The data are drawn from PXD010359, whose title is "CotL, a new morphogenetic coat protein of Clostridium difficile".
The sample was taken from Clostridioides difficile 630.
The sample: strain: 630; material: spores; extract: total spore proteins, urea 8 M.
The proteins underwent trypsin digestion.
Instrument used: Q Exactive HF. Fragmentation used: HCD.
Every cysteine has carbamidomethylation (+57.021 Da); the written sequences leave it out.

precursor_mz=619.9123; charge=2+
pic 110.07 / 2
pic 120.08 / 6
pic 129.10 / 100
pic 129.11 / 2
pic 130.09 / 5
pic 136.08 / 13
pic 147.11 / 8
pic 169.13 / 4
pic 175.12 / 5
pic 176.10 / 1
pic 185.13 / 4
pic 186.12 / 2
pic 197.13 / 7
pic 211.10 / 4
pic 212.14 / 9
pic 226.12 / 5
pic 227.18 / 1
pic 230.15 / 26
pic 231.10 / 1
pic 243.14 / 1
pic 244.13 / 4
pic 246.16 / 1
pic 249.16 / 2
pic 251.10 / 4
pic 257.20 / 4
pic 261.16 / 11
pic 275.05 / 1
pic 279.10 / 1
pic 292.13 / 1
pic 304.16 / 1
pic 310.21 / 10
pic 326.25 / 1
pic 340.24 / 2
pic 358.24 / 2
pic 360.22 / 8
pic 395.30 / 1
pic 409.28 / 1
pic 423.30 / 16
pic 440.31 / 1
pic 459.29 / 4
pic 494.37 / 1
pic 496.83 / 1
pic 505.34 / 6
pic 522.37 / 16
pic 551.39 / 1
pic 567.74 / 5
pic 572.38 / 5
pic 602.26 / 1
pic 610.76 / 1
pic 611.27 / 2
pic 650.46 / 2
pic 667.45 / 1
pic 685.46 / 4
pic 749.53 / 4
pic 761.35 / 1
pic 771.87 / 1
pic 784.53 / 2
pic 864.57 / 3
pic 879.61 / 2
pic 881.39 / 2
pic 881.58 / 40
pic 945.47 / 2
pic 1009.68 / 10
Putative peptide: TKKPVILVVNK (99%)
Formula: C58H107N15O14
Mass error: -1.7 ppm
Matched intensity: 74%
Bonds covered: 9 of 10
Assigned peaks:
| m/z | ion |
|---|---|
| 129.10 | y1-H2O |
| 881.58 | y8 |
| 230.15 | b2 |
| 522.37 | internal PVILV |
| 423.30 | internal PVIL |
| 261.16 | y2 |
| 1009.68 | y9 |
| 310.21 | internal PVI |
| 212.14 | b2-H2O |
| 147.11 | y1 |
| 360.22 | y3 |
| 505.34 | y9^2+ |
| 572.38 | y5 |
| 130.09 | y1-NH3 |
| 244.13 | y2-NH3 |
| 459.29 | y4 |
| 685.46 | y6 |
| 358.24 | b3 |
| 879.61 | b8 |
| 784.53 | y7 |
| 340.24 | b3-H2O |
| 326.25 | internal VIL |
| 243.14 | y2-H2O |
| 667.45 | b6 |
| 440.31 | b8^2+ |
| 496.83 | y9-NH3^2+ |